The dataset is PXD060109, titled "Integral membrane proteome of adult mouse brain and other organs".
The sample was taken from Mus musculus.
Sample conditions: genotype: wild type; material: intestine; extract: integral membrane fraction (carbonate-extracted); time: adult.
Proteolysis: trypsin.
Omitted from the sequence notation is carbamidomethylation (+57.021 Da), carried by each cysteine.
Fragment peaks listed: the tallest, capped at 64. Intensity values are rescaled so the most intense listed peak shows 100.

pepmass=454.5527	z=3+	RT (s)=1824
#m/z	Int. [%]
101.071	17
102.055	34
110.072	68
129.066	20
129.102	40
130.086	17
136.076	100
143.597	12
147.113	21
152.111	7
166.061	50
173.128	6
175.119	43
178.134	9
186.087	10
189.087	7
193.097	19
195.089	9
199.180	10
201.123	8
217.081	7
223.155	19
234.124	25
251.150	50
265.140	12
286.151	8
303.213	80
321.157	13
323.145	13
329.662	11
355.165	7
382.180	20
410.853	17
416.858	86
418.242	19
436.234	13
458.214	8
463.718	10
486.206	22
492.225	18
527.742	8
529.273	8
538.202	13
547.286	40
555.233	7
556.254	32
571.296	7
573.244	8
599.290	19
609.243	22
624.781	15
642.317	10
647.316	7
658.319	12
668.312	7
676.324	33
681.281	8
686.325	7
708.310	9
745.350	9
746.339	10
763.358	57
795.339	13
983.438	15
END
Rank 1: IHGAGYSEEDKR, probability 0.99
Share of listed intensity explained: 72%
Protein: Guanine nucleotide-binding protein subunit alpha-11 (Gna11, P21278)
Order not shown by the fragments: none
What each peak is:
internal-GA-CO: 101.071
immonium E: 102.055
immonium H: 110.072
internal-GA: 129.066
immonium Y: 136.076
y2-NH3++: 143.597
y2++: 152.111
y1: 175.119
internal-GAG: 186.087
internal-SE-CO: 189.087
internal-HG: 195.089
internal-SE: 217.081
a2: 223.155
b2: 251.150
y4-H2O++: 265.140
y2: 303.213
internal-HGAG: 323.145
y5-H2O++: 329.662
y6++: 382.180
y11+++: 416.858
y3: 418.242
b5: 436.234
y7++: 463.718
y8++: 492.225
y9++: 527.742
y4-H2O: 529.273
y4: 547.286
y10++: 556.254
a6: 571.296
b6: 599.290
y11++: 624.781
y5-H2O: 658.319
b7-H2O: 668.312
y5: 676.324
b7: 686.325
y6-H2O: 745.350
y6-NH3: 746.339
y6: 763.358
y8: 983.438